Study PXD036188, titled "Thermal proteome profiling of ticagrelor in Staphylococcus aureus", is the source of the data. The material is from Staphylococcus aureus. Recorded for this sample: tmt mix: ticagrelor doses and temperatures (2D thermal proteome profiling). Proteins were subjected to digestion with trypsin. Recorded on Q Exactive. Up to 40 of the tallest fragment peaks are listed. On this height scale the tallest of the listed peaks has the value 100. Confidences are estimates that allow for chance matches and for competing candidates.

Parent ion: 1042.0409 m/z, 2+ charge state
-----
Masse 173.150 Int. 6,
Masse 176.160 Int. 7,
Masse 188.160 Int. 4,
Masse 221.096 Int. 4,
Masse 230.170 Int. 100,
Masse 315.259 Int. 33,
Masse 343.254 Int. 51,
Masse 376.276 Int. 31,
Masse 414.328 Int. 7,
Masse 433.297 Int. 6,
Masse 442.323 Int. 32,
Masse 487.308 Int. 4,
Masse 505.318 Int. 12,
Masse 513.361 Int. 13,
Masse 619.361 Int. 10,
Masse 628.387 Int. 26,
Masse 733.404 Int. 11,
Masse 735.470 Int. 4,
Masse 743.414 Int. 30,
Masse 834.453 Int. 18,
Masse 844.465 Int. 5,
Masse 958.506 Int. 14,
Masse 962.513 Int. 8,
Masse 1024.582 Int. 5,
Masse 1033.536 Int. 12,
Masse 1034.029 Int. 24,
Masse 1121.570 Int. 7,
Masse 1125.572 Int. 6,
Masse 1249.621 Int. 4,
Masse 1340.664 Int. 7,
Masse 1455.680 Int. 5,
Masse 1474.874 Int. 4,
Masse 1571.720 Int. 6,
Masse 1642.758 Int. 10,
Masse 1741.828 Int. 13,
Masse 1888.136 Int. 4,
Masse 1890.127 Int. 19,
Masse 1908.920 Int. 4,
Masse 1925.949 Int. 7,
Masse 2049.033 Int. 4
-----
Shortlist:
* [TMT6plex]-IVADDTNYQTNNEK[TMT6plex]	confident
Modified residues: a TMT 6/10/11-plex tag on the N-terminus and a TMT 6/10/11-plex tag on K14 | Elemental formula: C83[13C]8H145N21[15N]2O32 | Bonds covered: 13 of 13 | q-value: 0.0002 | Residues whose order the peaks leave open: none
Explained peaks: 230.170 = whole tag; 315.259 = a1; 343.254 = b1; 376.276 = y1; 414.328 = a2; 442.323 = b2; 487.308 = y2-H2O; 505.318 = y2; 513.361 = b3; 619.361 = y3; 628.387 = b4; 733.404 = y4; 743.414 = b5; 834.453 = y5; 844.465 = b6; 958.506 = b7; 962.513 = y6; 1121.570 = b8; 1125.572 = y7; 1249.621 = b9; 1340.664 = y9; 1455.680 = y10